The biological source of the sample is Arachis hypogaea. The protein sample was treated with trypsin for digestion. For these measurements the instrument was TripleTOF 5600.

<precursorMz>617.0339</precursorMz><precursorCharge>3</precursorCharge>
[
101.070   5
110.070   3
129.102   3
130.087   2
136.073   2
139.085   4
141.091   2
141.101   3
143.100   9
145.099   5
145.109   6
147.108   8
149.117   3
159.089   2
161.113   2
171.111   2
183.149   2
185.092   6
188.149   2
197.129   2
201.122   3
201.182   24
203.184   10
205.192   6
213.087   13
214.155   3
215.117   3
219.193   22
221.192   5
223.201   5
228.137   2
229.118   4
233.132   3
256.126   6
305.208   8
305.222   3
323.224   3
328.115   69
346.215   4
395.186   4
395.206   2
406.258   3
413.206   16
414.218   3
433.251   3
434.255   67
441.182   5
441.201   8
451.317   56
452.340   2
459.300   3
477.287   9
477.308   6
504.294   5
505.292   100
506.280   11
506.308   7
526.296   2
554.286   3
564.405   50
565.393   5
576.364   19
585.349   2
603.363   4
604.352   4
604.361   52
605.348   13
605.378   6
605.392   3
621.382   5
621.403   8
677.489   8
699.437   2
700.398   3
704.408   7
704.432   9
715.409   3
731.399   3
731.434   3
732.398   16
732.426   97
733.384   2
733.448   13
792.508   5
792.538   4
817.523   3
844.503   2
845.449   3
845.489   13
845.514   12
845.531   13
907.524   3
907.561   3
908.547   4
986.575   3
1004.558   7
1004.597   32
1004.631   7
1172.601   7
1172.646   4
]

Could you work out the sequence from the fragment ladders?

Precursor neutral mass is 1848.080 Da (m/z 617.0339, charge state 3+).

Here is the y series, read from the C-terminus and starting from water plus a proton (19.018):
y1 451.317: +432.299 = K(+304.21)
y2 564.405: +113.088 = L/I
y3 677.489: +113.084 = L/I
y4 792.508: +115.019 = D
y5 907.524: +115.016 = D
Beyond the last y ion, up to the whole peptide (MH+): 941.56 = residues left unassigned

b ions: N-terminus first, starting mass one proton (1.007):
b1 434.255: +433.248 = E with the terminal +304.21
b2 505.292: +71.037 = A
b3 604.361: +99.069 = V
b4 732.426: +128.065 = Q
b5 845.514: +113.088 = L/I
b? 1172.601: +327.087 = residues left unassigned
Delta mass, final b ion to full peptide (MH+ minus water): 658.48 = residues left unassigned

Across the two ladders, b 845.514 to the complement of y 907.524: 97.06 = P

Matched to [iTRAQ8plex]-EAVQIPDDILK[iTRAQ8plex], 1848.082 Da calc. The mass differences alone cannot distinguish L from I.

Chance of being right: 0.99
Explained peaks:
* 451.317 = y1
* 564.405 = y2
* 677.489 = y3
* 792.508 = y4
* 907.524 = y5
* 1004.597 = y6
* 434.255 = b1
* 505.292 = b2
* 604.361 = b3
* 732.426 = b4
* 845.514 = b5
* 1172.601 = b8
* 986.575 = y6-H2O
* 406.258 = a1
* 576.364 = a3
* 171.111 = int(AV)
* 185.092 = int(PD-CO)
* 201.122 = int(DI-CO)
* 213.087 = int(PD)
* 229.118 = int(DI)
* 328.115 = int(PDD)
* 441.201 = int(IPDD)
* 101.070 = immonium Q